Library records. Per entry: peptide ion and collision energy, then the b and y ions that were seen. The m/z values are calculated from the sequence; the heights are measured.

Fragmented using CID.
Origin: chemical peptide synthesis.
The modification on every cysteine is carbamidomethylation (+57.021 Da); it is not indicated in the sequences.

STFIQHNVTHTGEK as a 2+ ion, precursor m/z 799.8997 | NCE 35
1) (276.155,17) <y2>
2) (333.177,124) <y3>
3) (336.155,186) <b3>
4) (386.203,21) <y7++>
5) (434.225,291) <y4>
6) (443.225,73) <y8++>
7) (449.239,81) <b4>
8) (464.238,20) <b8++>
9) (511.754,132) <y9++>
10) (571.283,299) <y5>
11) (575.784,70) <y10++>
12) (577.298,60) <b5>
13) (583.291,66) <b10++>
14) (632.326,299) <y11++>
15) (633.815,104) <b11++>
16) (662.326,39) <b12++>
17) (672.331,555) <y6>
18) (705.860,556) <y12++>
19) (714.357,301) <b6>
20) (726.847,879) <b13++>
21) (756.384,168) <y13++>
22) (771.400,349) <y7>
23) (828.400,196) <b7>
24) (885.442,643) <y8>
25) (927.468,408) <b8>
26) (1022.501,999) <y9>
27) (1028.516,155) <b9>
28) (1150.560,373) <y10>
29) (1165.575,245) <b10>
30) (1263.644,86) <y11>
31) (1266.623,133) <b11>
32) (1323.644,54) <b12>
33) (1410.712,30) <y12>
34) (1452.687,40) <b13>

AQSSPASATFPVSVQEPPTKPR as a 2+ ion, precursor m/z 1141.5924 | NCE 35
1) (400.267,38) <y3>
2) (629.289,14) <b7>
3) (667.875,34) <y12++>
4) (695.420,657) <y6>
5) (700.326,52) <b8>
6) (741.409,36) <y13++>
7) (824.462,88) <y7>
8) (948.442,161) <b10>
9) (952.521,165) <y8>
10) (998.529,80) <y19++>
11) (1006.010,22) <b20++>
12) (1045.495,258) <b11>
13) (1051.589,137) <y9>
14) (1231.595,23) <b13>
15) (1330.664,20) <b14>
16) (1334.743,999) <y12>
17) (1458.722,34) <b15>
18) (1481.811,216) <y13>
19) (1582.859,225) <y14>
20) (1587.765,165) <b16>
21) (1653.896,50) <y15>
22) (1811.965,16) <y17>

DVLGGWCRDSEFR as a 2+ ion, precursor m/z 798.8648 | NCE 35
1) (322.187,163) <y2>
2) (328.187,11) <b3>
3) (385.208,12) <b4>
4) (405.199,16) <y6++>
5) (442.230,29) <b5>
6) (451.230,26) <y3>
7) (472.724,12) <b8++>
8) (485.214,28) <y7++>
9) (530.237,43) <b9++>
10) (538.262,439) <y4>
11) (578.254,44) <y8++>
12) (606.764,41) <y9++>
13) (628.309,20) <b6>
14) (635.275,106) <y10++>
15) (638.275,10) <b11++>
16) (653.289,134) <y5>
17) (691.817,93) <y11++>
18) (711.809,28) <b12++>
19) (741.351,999) <y12++>
20) (788.340,48) <b7>
21) (809.390,11) <y6>
22) (944.441,77) <b8>
23) (969.421,17) <y7>
24) (1059.468,387) <b9>
25) (1146.500,16) <b10>
26) (1155.500,11) <y8>
27) (1212.521,2) <y9>
28) (1269.543,10) <y10>
29) (1275.542,209) <b11>
30) (1382.627,1) <y11>
31) (1422.611,77) <b12>

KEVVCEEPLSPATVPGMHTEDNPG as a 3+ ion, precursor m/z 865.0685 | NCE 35
1) (258.145,7) <b2>
2) (287.135,52) <y3>
3) (357.213,17) <b3>
4) (373.181,14) <b6++>
5) (385.159,13) <y7++>
6) (402.162,15) <y4>
7) (456.282,49) <b4>
8) (479.190,8) <y9++>
9) (486.229,12) <b8++>
10) (527.717,106) <y10++>
11) (531.205,28) <y5>
12) (577.251,58) <y11++>
13) (586.287,26) <b10++>
14) (616.312,52) <b5>
15) (632.252,22) <y6>
16) (663.293,128) <y13++>
17) (670.332,127) <b12++>
18) (711.820,218) <y14++>
19) (720.856,70) <b13++>
20) (745.355,100) <b6>
21) (755.336,107) <y15++>
22) (769.311,68) <y7>
23) (770.390,589) <b14++>
24) (818.916,108) <b15++>
25) (847.427,406) <b16++>
26) (874.398,92) <b7>
27) (900.352,14) <y8>
28) (924.925,22) <y18++>
29) (957.373,25) <y9>
30) (971.450,11) <b8>
31) (981.477,25) <b18++>
32) (989.447,19) <y19++>
33) (1054.426,999) <y10>
34) (1069.462,19) <y20++>
35) (1084.534,79) <b9>
36) (1096.522,30) <b20++>
37) (1153.494,82) <y11>
38) (1154.035,82) <b21++>
39) (1168.530,6) <y22++>
40) (1171.566,176) <b10>
41) (1211.057,878) <b22++>
42) (1233.052,13) <y23++>
43) (1254.542,23) <y12>
44) (1259.583,4) <b23++>
45) (1268.619,4) <b11>
46) (1325.579,10) <y13>
47) (1339.656,16) <b12>
48) (1422.632,29) <y14>
49) (1440.704,18) <b13>
50) (1509.664,3) <y15>
51) (1539.772,58) <b14>

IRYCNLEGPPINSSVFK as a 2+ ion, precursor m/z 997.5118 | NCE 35
1) (294.181,57) <y2>
2) (393.250,68) <y3>
3) (433.256,16) <b3>
4) (446.250,4) <y8++>
5) (480.282,76) <y4>
6) (523.287,12) <y10++>
7) (552.269,28) <b9++>
8) (567.314,127) <y5>
9) (593.286,42) <b4>
10) (644.351,13) <y12++>
11) (657.337,40) <b11++>
12) (681.357,204) <y6>
13) (701.372,33) <y13++>
14) (707.329,116) <b5>
15) (714.359,44) <b12++>
16) (757.875,52) <b13++>
17) (781.388,15) <y14++>
18) (794.441,37) <y7>
19) (801.391,75) <b14++>
20) (820.413,220) <b6>
21) (850.925,129) <b15++>
22) (862.919,28) <y15++>
23) (891.493,95) <y8>
24) (924.459,134) <b16++>
25) (940.970,43) <y16++>
26) (949.456,999) <b7>
27) (988.546,545) <y9>
28) (1006.477,360) <b8>
29) (1045.568,582) <y10>
30) (1103.530,117) <b9>
31) (1174.610,132) <y11>
32) (1200.583,18) <b10>
33) (1287.694,96) <y12>
34) (1313.667,302) <b11>
35) (1401.737,50) <y13>
36) (1427.710,137) <b12>
37) (1514.742,93) <b13>
38) (1561.768,16) <y14>
39) (1601.774,53) <b14>
40) (1700.842,284) <b15>
41) (1724.831,36) <y15>
42) (1847.911,54) <b16>

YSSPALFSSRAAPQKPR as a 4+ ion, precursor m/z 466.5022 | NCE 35
1) (175.119,10) <y1>
2) (176.780,2) <y4+++>
3) (200.637,1) <y3++>
4) (232.810,52) <y6+++>
5) (251.103,133) <b2>
6) (256.489,9) <y7+++>
7) (272.172,6) <y2>
8) (308.523,3) <y8+++>
9) (313.193,25) <y5++>
10) (337.533,3) <y9+++>
11) (338.135,13) <b3>
12) (366.544,2) <y10+++>
13) (384.230,6) <y7++>
14) (415.567,56) <y11+++>
15) (453.261,137) <y12+++>
16) (462.280,1) <y8++>
17) (476.941,105) <y13+++>
18) (505.796,8) <y9++>
19) (506.225,13) <b5>
20) (509.291,999) <y14+++>
21) (528.325,7) <y4>
22) (548.775,1) <b10++>
23) (549.312,63) <y10++>
24) (563.630,5) <b16+++>
25) (567.313,450) <y16+++>
26) (584.293,9) <b11++>
27) (619.309,6) <b6>
28) (619.812,6) <b12++>
29) (622.847,96) <y11++>
30) (625.378,31) <y5>
31) (679.389,38) <y12++>
32) (696.415,3) <y6>
33) (714.907,34) <y13++>
34) (732.367,1) <b14++>
35) (766.377,2) <b7>
36) (767.452,2) <y7>
37) (796.415,1) <b15++>
38) (806.950,1) <y15++>
39) (853.409,1) <b8>
40) (940.441,1) <b9>

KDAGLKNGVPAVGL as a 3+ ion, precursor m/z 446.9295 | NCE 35
1) (132.102,25) <y1>
2) (158.087,1) <b3++>
3) (189.123,194) <y2>
4) (243.140,5) <b5++>
5) (244.129,5) <b2>
6) (288.192,46) <y3>
7) (307.187,3) <b6++>
8) (315.166,6) <b3>
9) (359.229,5) <y4>
10) (364.208,4) <b7++>
11) (372.188,5) <b4>
12) (392.719,8) <b8++>
13) (427.758,8) <y9++>
14) (456.282,195) <y5>
15) (485.272,121) <b5>
16) (490.780,9) <b10++>
17) (512.811,4) <y11++>
18) (526.298,212) <b11++>
19) (548.330,12) <y12++>
20) (555.350,9) <y6>
21) (575.833,999) <b12++>
22) (604.343,621) <b13++>
23) (612.372,4) <y7>
24) (613.367,35) <b6>
25) (726.414,3) <y8>
26) (727.410,3) <b7>
27) (784.431,1) <b8>
28) (854.509,1) <y9>
29) (883.500,1) <b9>
30) (1095.652,1) <y12>

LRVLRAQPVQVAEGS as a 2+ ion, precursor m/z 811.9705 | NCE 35
1) (270.192,29) <b2>
2) (292.114,6) <y3>
3) (363.151,10) <y4>
4) (369.261,12) <b3>
5) (419.275,12) <b7++>
6) (462.219,12) <y5>
7) (467.801,22) <b8++>
8) (482.345,27) <b4>
9) (517.335,67) <b9++>
10) (571.302,2) <y11++>
11) (581.364,201) <b10++>
12) (590.278,22) <y6>
13) (630.899,140) <b11++>
14) (638.446,47) <b5>
15) (666.417,221) <b12++>
16) (677.378,6) <y13++>
17) (689.346,38) <y7>
18) (709.483,52) <b6>
19) (730.938,999) <b13++>
20) (755.428,32) <y14++>
21) (759.449,279) <b14++>
22) (786.399,69) <y8>
23) (837.542,67) <b7>
24) (914.458,5) <y9>
25) (934.594,6) <b8>
26) (985.495,5) <y10>
27) (1033.663,23) <b9>
28) (1141.596,26) <y11>
29) (1161.721,14) <b10>
30) (1254.680,29) <y12>
31) (1260.790,4) <b11>
32) (1331.827,2) <b12>
33) (1353.749,90) <y13>

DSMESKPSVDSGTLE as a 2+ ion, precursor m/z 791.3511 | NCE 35
1) (261.145,129) <y2>
2) (334.107,52) <b3>
3) (362.192,29) <y3>
4) (388.168,18) <b7++>
5) (419.214,38) <y4>
6) (463.149,178) <b4>
7) (481.218,22) <b9++>
8) (506.246,104) <y5>
9) (538.732,23) <b10++>
10) (550.181,317) <b5>
11) (560.280,53) <y11++>
12) (582.248,20) <b11++>
13) (621.273,247) <y6>
14) (624.801,42) <y12++>
15) (661.282,458) <b13++>
16) (678.276,450) <b6>
17) (690.322,229) <y13++>
18) (717.824,363) <b14++>
19) (720.341,134) <y7>
20) (775.329,59) <b7>
21) (807.373,25) <y8>
22) (862.361,41) <b8>
23) (904.426,999) <y9>
24) (961.430,344) <b9>
25) (1032.521,115) <y10>
26) (1076.456,195) <b10>
27) (1119.553,197) <y11>
28) (1163.489,86) <b11>
29) (1220.510,71) <b12>
30) (1248.595,68) <y12>
31) (1321.558,249) <b13>
32) (1379.636,1) <y13>
33) (1434.642,34) <b14>

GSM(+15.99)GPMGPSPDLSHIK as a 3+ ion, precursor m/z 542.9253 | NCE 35
1) (199.132,1) <y3++>
2) (242.648,9) <y4++>
3) (260.197,7) <y2>
4) (292.096,27) <b3>
5) (299.190,9) <y5++>
6) (349.118,54) <b4>
7) (397.256,7) <y3>
8) (405.229,200) <y7++>
9) (446.170,4) <b5>
10) (448.745,7) <y8++>
11) (484.288,21) <y4>
12) (497.272,111) <y9++>
13) (525.783,263) <y10++>
14) (577.211,39) <b6>
15) (591.303,24) <y11++>
16) (597.372,24) <y5>
17) (634.232,23) <b7>
18) (639.829,479) <y12++>
19) (668.340,999) <y13++>
20) (684.290,10) <b14++>
21) (712.399,19) <y6>
22) (740.832,15) <b15++>
23) (741.858,201) <y14++>
24) (785.374,1) <y15++>
25) (809.452,125) <y7>
26) (818.317,24) <b9>
27) (896.484,17) <y8>
28) (915.370,1) <b10>
29) (993.536,9) <y9>
30) (1030.397,4) <b11>
31) (1050.558,8) <y10>
32) (1143.481,1) <b12>
33) (1181.598,1) <y11>
34) (1230.513,1) <b13>
35) (1278.651,1) <y12>

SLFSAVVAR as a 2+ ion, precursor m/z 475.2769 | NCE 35
1) (175.119,28) <y1>
2) (201.123,328) <b2>
3) (246.156,108) <y2>
4) (258.169,1) <y5++>
5) (301.685,1) <y6++>
6) (345.224,224) <y3>
7) (348.192,167) <b3>
8) (375.219,367) <y7++>
9) (431.761,9) <y8++>
10) (435.224,86) <b4>
11) (444.293,368) <y4>
12) (506.261,125) <b5>
13) (515.330,189) <y5>
14) (602.362,424) <y6>
15) (605.329,108) <b6>
16) (704.398,67) <b7>
17) (749.430,999) <y7>
18) (775.435,23) <b8>
19) (862.515,1) <y8>